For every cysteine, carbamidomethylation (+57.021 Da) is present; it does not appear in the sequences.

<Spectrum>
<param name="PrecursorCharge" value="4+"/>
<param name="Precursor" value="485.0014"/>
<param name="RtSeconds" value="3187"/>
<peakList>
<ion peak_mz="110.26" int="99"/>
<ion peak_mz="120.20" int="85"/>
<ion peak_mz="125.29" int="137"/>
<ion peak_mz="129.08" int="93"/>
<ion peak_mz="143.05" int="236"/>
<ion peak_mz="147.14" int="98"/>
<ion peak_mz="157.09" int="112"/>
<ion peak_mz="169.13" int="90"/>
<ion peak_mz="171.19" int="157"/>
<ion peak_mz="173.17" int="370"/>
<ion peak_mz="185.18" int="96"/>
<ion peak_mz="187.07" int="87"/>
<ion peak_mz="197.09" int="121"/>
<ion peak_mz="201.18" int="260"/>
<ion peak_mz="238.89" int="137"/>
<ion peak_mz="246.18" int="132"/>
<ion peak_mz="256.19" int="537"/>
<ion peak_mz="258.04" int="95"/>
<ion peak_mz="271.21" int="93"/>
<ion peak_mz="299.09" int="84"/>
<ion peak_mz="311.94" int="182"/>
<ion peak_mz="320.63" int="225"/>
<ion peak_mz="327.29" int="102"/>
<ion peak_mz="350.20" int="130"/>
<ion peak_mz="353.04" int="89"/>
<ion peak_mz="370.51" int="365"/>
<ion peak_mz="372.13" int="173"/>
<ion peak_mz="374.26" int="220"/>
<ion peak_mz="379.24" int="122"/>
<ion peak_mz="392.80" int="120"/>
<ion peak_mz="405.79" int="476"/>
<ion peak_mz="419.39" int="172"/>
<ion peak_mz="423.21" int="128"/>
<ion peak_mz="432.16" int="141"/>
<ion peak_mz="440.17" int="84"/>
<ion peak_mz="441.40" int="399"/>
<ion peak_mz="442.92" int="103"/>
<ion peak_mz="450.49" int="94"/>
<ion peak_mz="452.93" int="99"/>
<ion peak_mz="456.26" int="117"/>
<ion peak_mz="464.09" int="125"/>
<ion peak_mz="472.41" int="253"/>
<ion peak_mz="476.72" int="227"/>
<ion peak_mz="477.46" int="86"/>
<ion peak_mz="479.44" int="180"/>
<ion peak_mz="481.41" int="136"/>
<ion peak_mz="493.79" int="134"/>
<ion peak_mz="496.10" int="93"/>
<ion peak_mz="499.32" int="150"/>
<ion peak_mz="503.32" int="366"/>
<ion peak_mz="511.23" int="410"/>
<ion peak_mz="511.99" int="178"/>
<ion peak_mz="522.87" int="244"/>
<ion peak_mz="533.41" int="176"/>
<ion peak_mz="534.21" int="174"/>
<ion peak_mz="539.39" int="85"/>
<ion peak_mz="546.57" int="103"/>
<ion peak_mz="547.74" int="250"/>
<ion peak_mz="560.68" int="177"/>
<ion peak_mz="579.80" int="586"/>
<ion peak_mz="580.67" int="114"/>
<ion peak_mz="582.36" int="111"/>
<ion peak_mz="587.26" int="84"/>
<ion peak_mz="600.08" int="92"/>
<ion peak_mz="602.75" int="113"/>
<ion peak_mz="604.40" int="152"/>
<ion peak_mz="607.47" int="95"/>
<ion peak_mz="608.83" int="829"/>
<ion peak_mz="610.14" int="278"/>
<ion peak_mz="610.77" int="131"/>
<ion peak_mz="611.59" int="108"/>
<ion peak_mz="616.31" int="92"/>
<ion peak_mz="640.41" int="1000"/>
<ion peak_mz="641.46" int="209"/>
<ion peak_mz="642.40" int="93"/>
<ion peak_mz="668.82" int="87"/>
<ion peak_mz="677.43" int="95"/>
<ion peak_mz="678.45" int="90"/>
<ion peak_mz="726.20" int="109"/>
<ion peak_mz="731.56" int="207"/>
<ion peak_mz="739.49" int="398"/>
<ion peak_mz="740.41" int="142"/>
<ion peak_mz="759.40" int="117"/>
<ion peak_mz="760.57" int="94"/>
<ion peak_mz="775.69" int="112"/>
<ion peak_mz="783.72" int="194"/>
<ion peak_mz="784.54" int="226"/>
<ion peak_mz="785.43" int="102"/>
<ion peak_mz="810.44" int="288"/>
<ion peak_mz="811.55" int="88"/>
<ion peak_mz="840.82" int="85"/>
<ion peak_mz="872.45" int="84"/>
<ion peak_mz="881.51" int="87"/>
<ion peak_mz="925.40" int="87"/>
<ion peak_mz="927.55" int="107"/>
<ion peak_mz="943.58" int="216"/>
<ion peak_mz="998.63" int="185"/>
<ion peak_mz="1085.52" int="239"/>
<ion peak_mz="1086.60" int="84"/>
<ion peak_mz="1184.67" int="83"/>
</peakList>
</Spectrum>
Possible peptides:
#1 LSGLDDRDLAAAVEHQAR [firm]
Mass error: +0.1 ppm
Cleavages seen: 13 of 17
Protein match: 2-octaprenyl-6-methoxyphenol hydroxylase (FAD-dependent oxidoreductase) (TK0001_1591, A0A2N9ALL5)
Position in protein: 87-104
Precursor neutral mass: 1935.976 Da
Ion assignments: y2 at 246.18 | y3 at 374.26 | y4 at 511.23 | y4(2+) at 256.19 | y5 at 640.41 | y6 at 739.49 | y7 at 810.44 | y7(2+) at 405.79 | y8 at 881.51 | y8(2+) at 441.40 | y9(2+) at 476.72 | y10(2+) at 533.41 | y12(2+) at 668.82 | y16(3+) at 579.80 | y17(3+) at 608.83 | b2 at 201.18 | b7(2+) at 379.24 | b8 at 872.45 | b12(2+) at 600.08 | a2 at 173.17 | imm. H at 110.26 | y5 isotope at 641.46 | y7 isotope at 811.55

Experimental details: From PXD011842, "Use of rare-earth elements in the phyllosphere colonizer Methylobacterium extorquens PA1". Sample source (organism): Methylorubrum extorquens PA1. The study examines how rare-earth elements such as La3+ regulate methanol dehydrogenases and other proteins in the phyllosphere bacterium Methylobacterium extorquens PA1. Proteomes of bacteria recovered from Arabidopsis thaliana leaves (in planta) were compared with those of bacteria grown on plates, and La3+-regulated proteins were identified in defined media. Protein cleavage by trypsin. Acquisition: HCD on Orbitrap Fusion. Fragment m/z values are accurate only to about 0.5.